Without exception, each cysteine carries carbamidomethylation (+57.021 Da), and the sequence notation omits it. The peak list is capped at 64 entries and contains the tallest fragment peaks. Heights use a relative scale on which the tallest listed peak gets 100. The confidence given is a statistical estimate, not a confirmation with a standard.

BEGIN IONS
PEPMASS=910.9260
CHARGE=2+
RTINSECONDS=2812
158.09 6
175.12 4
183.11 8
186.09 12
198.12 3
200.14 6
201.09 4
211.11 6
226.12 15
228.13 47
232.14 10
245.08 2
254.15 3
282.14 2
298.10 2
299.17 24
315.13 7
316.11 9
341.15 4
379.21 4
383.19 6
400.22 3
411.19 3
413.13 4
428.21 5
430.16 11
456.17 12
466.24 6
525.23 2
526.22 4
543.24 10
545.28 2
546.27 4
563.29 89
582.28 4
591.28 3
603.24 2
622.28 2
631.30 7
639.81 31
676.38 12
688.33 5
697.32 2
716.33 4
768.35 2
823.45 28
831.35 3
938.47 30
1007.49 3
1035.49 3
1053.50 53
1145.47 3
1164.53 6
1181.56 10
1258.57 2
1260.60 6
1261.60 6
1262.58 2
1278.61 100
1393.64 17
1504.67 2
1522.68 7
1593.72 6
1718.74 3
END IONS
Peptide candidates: {"INAEDPQN(+0.98)DFLPSFGR": "99%"}
Modified residues: deamidation on N8; Chemical formula: C80H117N21O28; Intensity explained: 95%; Bonds covered: 14 of 15; Taxon: Legionella pneumophila; Neutral mass: 1819.837 Da; Residues whose order the peaks leave open: I1-N2
Peak identities:
m/z 1278.61: y11
m/z 563.29: y5
m/z 1053.50: y9
m/z 228.13: b2
m/z 639.81: y11++
m/z 938.47: y8
m/z 823.45: y7
m/z 299.17: b3
m/z 1393.64: y12
m/z 226.12: int(PQ)
m/z 676.38: y6
m/z 186.09: int(NA)
m/z 456.17: int(DPQN(+0.98))
m/z 430.16: int(NAED)
m/z 543.24: b5
m/z 232.14: y2
m/z 1181.56: y10
m/z 316.11: int(AED)
m/z 631.30: y11-NH3++
m/z 315.13: int(NAE)
m/z 1522.68: y13
m/z 211.11: b2-NH3
m/z 1164.53: y10-NH3
m/z 1593.72: y14
m/z 466.24: y4
m/z 1261.60: y11-H2O M+1
m/z 200.14: a2
m/z 1260.60: y11-H2O
m/z 158.09: y1-NH3
m/z 428.21: b4
m/z 175.12: y1
m/z 582.28: y10-H2O++
m/z 341.15: int(DPQ)
m/z 526.22: b5-NH3
m/z 201.09: int(AE)
m/z 379.21: y3
m/z 716.33: int(PQN(+0.98)DFL)
m/z 546.27: y5-NH3
m/z 591.28: y10++
m/z 1035.49: y9-H2O
m/z 411.19: b4-NH3
m/z 400.22: a4
m/z 1145.47: b10
m/z 198.12: int(PQ-CO)
m/z 1504.67: y13-H2O
m/z 603.24: int(PQN(+0.98)DF)
m/z 298.10: int(AED-H2O)
m/z 768.35: b7
m/z 1258.57: b11
m/z 525.23: b5-H2O
m/z 282.14: b3-NH3
m/z 245.08: int(ED)
m/z 545.28: y5-H2O
m/z 697.32: y12++
m/z 622.28: b6-H2O

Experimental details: Species in the dataset: Legionella pneumophila subsp. pneumophila and Legionella pneumophila subsp. pneumophila str. Philadelphia 1. Sample details: strain: Philadelphia 1 (ATCC 33152); extract: StrepXT affinity purification, SDS-PAGE gel band. Peptides were produced with trypsin as the protease. Measured on Orbitrap Exploris 240.